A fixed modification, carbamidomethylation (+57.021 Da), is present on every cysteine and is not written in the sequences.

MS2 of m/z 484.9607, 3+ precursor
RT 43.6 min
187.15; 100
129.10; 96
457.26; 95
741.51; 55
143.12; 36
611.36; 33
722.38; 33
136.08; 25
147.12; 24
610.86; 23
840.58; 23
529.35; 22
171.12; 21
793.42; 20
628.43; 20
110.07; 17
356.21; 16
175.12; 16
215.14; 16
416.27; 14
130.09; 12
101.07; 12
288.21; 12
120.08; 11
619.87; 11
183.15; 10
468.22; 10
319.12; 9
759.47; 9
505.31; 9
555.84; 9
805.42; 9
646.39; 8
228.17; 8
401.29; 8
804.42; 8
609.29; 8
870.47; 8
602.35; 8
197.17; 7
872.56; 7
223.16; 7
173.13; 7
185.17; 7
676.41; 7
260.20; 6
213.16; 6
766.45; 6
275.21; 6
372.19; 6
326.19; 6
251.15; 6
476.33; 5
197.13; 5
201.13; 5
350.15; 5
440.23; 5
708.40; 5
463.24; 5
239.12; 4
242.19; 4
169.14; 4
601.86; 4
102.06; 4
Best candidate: TIQTHLLEELKK, probability 99%
Mods: none | Molecular formula: C65H113N17O20 | Calculated mass: 1451.8348 Da | Mass error: +17.5 ppm | Matched intensity: 40% | Bonds covered: 9 of 11 | Order not fixed by the main ion series: E8-L10
Explained peaks:
187.15; 100 "a2"
129.10; 96 "y1-H2O"
457.26; 95 "unassigned"
741.51; 55 "unassigned"
143.12; 36 "unassigned"
611.36; 33 "y10-NH3++"
722.38; 33 "unassigned"
136.08; 25 "unassigned"
147.12; 24 "y1"
610.86; 23 "y10-H2O++"
840.58; 23 "unassigned"
529.35; 22 "unassigned"
171.12; 21 "unassigned"
793.42; 20 "unassigned"
628.43; 20 "unassigned"
110.07; 17 "imm. H"
356.21; 16 "unassigned"
175.12; 16 "unassigned"
215.14; 16 "b2"
416.27; 14 "unassigned"
130.09; 12 "y1-NH3"
101.07; 12 "imm. Q"
288.21; 12 "unassigned"
120.08; 11 "unassigned"
619.87; 11 "y10++"
183.15; 10 "unassigned"
468.22; 10 "unassigned"
319.12; 9 "unassigned"
759.47; 9 "y6"
505.31; 9 "y8++"
555.84; 9 "y9++"
805.42; 9 "unassigned"
646.39; 8 "y5"
228.17; 8 "unassigned"
401.29; 8 "unassigned"
804.42; 8 "unassigned"
609.29; 8 "unassigned"
870.47; 8 "unassigned"
602.35; 8 "unassigned"
197.17; 7 "unassigned"
872.56; 7 "y7"
223.16; 7 "unassigned"
173.13; 7 "unassigned"
185.17; 7 "unassigned"
676.41; 7 "y11++"
260.20; 6 "unassigned"
213.16; 6 "unassigned"
766.45; 6 "unassigned"
275.21; 6 "y2"
372.19; 6 "unassigned"
326.19; 6 "unassigned"
251.15; 6 "unassigned"
476.33; 5 "unassigned"
197.13; 5 "b2-H2O"
201.13; 5 "unassigned"
350.15; 5 "unassigned"
440.23; 5 "unassigned"
708.40; 5 "unassigned"
463.24; 5 "unassigned"
239.12; 4 "unassigned"
242.19; 4 "unassigned"
169.14; 4 "unassigned"
601.86; 4 "unassigned"
102.06; 4 "imm. E"
Likely co-fragmented peptide: KVLVLGLAR (2+, m/z 484.84): y1 175.12, b2 228.17, y4 416.27, y5 529.35, y7 741.51, y8 840.58

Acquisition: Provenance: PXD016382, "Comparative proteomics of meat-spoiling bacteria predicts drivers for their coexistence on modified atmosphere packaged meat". Sample details: material: bacterial cells; medium: meat simulation medium; time: exponential growth phase. Proteins were cut into peptides with trypsin. MS/MS on Q Exactive HF-X, fragmentation by HCD.